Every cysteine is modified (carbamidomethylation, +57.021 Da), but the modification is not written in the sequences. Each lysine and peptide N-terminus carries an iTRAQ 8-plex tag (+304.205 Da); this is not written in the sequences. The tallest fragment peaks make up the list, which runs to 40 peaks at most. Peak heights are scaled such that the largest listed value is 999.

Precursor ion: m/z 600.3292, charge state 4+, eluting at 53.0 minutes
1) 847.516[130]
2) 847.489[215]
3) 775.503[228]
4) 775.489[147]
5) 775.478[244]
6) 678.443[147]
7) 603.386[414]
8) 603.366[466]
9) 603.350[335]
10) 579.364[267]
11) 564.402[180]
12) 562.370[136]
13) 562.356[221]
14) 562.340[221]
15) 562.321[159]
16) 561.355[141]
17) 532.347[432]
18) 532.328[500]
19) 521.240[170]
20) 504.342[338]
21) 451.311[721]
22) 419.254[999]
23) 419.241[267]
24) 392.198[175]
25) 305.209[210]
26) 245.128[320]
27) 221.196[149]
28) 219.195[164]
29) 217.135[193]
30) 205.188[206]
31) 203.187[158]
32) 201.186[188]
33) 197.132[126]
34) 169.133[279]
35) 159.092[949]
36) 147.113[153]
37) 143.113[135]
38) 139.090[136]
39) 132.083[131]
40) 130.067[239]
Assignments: y1 +K 451.31 | y3 +VQ 678.44 | y4 +P 775.50 | b1 +N 419.25 | b2 +L 532.35 | b3 +A 603.39 | b5 +PF 847.49 | y2-NH3 562.36 | a2 504.34 | int PF-CO 217.14 | int PF 245.13 | int PFF 392.20 | int PFFE 521.24 | imm. W 159.09
Candidates, best first:
1. NLAPFFEAWGWPVQK - 99%
Mods: only the fixed ones; Elemental formula: C103[13C]14H168N26[15N]2O26; Theoretical neutral mass: 2397.3095 Da; Precursor mass error: -9.1 ppm; Intensity explained: 50%; Backbone bonds with an ion: 7 of 14; Protein's organism: Felis catus; Residues whose order the peaks leave open: P4-F5, F6-W11, V13-Q14

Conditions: The specimen is from Felis catus. enzyme=trypsin. Spectra from TripleTOF 5600.